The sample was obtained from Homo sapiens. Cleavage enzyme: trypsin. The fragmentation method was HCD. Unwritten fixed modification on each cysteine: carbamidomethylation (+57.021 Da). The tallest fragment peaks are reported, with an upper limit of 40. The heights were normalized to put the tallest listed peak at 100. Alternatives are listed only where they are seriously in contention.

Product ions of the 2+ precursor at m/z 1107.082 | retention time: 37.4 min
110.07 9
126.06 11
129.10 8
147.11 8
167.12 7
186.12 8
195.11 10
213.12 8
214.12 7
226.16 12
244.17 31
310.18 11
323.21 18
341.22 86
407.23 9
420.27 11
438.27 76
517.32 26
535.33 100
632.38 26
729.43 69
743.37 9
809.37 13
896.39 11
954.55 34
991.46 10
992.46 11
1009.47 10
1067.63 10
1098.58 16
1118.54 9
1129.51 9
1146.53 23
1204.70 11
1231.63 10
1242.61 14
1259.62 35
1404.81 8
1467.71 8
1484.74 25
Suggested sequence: NVASDANHSLHLPQPPPPPPK (99%)
PTMs: none
Molecular formula: C99H153N29O29
Share of listed intensity explained: 88%
Protein: Zinc finger and BTB domain-containing protein 39 (ZBTB39, O15060)
Protein positions: 188-208
Organism: Homo sapiens
Measured neutral mass: 2212.149 Da
Stretches of unproven order: N1-V2, A3-H8, P13-Q14
Marked peaks: 147.11 (y(1)+) | 244.17 (y(2)+) | 341.22 (y(3)+) | 438.27 (y(4)+) | 535.33 (y(5)+) | 632.38 (y(6)+) | 729.43 (y(7)+) | 954.55 (y(9)+) | 1067.63 (y(10)+) | 1204.70 (y(11)+) | 1404.81 (y(13)+) | 214.12 (b(2)+) | 896.39 (b(9)+) | 1009.47 (b(10)+) | 1146.53 (b(11)+) | 1259.62 (b(12)+) | 1484.74 (b(14)+) | 129.10 (y(1)-H2O+) | 226.16 (y(2)-H2O+) | 323.21 (y(3)-H2O+) | 420.27 (y(4)-H2O+) | 991.46 (b(10)-H2O+) | 992.46 (b(10)-NH3+) | 1129.51 (b(11)-NH3+) | 1467.71 (b(14)-NH3+) | 186.12 (a(2)+) | 1118.54 (a(11)+) | 1231.63 (a(12)+) | 1098.58 (parent-NH3++) | 167.12 (int(PP-CO)) | 195.11 (int(PP)) | 110.07 (immonium H)